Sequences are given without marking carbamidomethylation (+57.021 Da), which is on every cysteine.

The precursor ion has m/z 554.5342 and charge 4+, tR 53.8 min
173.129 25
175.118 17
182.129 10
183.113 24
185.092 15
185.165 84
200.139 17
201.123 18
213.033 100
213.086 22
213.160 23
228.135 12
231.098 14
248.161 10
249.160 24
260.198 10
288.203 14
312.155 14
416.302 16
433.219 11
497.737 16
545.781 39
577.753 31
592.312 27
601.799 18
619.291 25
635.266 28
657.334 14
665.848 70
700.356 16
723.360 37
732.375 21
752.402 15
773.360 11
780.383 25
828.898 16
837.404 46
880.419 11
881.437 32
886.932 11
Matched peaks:
416.302: y3 +IRK
592.312: y9(2+)
665.848: y10(2+) +F
723.360: y11(2+) +N(+0.98)
780.383: y12(2+) +N
837.404: y13(2+) +N
886.932: y14(2+) +V
213.160: b2 +LV
200.139: y3-17(2+)
657.334: y10-17(2+)
828.898: y13-17(2+)
185.165: a2
173.129: int. TV-28
183.113: int. TV-18
201.123: int. TV
213.086: int. ET-18
231.098: int. ET
Putative peptide: LVETVNNN(+0.98)FSERHEEIRK (85%)
Formula: C94H151N29O33
Monoisotopic mass: 2214.1029 Da
Mass error: +2.2 ppm
Intensity explained: 49%
Cleavages seen: 8 of 17
Organism: Caenorhabditis elegans
Residues whose order the peaks leave open: L1-V2, E3-T4, S10-E15, I16-K18

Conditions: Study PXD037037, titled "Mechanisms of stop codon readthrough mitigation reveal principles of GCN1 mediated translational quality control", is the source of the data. Organisms in this study: Caenorhabditis elegans and Homo sapiens. Digested with trypsin. Fragmentation was carried out by HCD, with Q Exactive HF as the instrument.